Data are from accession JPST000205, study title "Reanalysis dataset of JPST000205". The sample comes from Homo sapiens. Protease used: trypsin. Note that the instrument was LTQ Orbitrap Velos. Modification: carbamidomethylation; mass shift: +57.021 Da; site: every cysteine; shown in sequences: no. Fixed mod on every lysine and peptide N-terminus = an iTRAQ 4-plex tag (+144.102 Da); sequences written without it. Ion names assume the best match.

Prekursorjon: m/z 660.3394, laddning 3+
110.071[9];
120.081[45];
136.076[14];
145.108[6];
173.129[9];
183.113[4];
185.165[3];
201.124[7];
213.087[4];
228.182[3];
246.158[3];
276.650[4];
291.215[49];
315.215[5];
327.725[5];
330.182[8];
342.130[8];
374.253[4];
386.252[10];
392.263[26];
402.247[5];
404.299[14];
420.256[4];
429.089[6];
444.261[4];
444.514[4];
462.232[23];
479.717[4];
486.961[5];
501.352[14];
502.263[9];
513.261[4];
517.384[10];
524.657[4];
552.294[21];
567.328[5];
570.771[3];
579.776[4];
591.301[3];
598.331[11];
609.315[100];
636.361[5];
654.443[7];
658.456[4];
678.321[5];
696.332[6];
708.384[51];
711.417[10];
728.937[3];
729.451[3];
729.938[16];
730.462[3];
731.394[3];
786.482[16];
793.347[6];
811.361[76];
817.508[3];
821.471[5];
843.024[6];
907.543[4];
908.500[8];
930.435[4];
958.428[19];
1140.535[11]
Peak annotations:
- 120.081: imm F
- 173.129: internal LS-CO
- 183.113: internal LS-H2O
- 201.124: internal LS
- 246.158: b1
- 276.650: y3(2+)
- 291.215: y1
- 374.253: y2-H2O
- 392.263: y2
- 462.232: b3
- 552.294: y3
- 591.301: y4-H2O
- 609.315: y4
- 678.321: b5-H2O
- 696.332: b5
- 708.384: y5
- 793.347: b6-H2O
- 811.361: b6
- 821.471: y6
- 908.500: y7
- 930.435: a7
- 958.428: b7
- 1140.535: b9-H2O
Candidates, best first:
#1 TTDFSDFLSIVGCTK 0.99
Formula: C82[13C]6H139N19[15N]2O28S
Calculated mass: 1977.9961 Da
Share of listed intensity explained: 64%
Cleavages seen: 12 of 14
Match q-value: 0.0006
From protein: Cysteine and histidine-rich domain-containing protein 1 (CHORDC1, Q9UHD1)
Location: 47-61
Protein's organism: Homo sapiens
Neutral mass: 1977.996 Da